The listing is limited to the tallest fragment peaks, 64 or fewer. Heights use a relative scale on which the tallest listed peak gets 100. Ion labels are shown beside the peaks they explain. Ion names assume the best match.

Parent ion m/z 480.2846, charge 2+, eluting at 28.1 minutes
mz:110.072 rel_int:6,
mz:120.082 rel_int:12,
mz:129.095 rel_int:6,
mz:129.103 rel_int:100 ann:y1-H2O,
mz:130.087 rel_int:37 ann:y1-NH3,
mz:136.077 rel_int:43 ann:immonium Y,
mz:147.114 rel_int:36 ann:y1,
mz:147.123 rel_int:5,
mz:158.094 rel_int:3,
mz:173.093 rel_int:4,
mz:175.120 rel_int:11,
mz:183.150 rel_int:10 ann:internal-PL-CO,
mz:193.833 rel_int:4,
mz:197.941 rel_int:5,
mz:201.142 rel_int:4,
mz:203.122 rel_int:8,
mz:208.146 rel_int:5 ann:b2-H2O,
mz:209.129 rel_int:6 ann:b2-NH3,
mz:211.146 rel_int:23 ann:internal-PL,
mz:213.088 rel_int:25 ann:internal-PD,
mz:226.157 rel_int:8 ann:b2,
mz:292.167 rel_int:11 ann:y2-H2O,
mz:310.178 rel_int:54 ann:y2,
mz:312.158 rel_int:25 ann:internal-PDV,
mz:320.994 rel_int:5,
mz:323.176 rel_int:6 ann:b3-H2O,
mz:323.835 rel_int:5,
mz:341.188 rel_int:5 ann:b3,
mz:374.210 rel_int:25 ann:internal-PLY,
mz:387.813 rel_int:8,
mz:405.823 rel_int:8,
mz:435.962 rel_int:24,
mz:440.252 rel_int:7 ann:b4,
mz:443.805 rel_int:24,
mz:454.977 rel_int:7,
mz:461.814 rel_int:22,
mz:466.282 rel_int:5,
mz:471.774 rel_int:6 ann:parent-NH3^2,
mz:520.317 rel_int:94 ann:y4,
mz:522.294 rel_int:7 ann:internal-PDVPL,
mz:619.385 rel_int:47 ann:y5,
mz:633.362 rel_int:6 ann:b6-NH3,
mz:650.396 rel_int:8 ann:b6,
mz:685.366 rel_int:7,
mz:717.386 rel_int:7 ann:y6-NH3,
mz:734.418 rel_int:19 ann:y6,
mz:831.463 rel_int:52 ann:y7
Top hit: KPDVPLYK, near certain
Formula: C46H74N10O12 | Precursor mass error: +6.1 ppm | Share of listed intensity explained: 79% | Organism: Homo sapiens | Measured neutral mass: 958.555 Da | Order taken from the database: P5-L6

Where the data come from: Taxon: Homo sapiens. Digestion: trypsin. Fragmentation by HCD.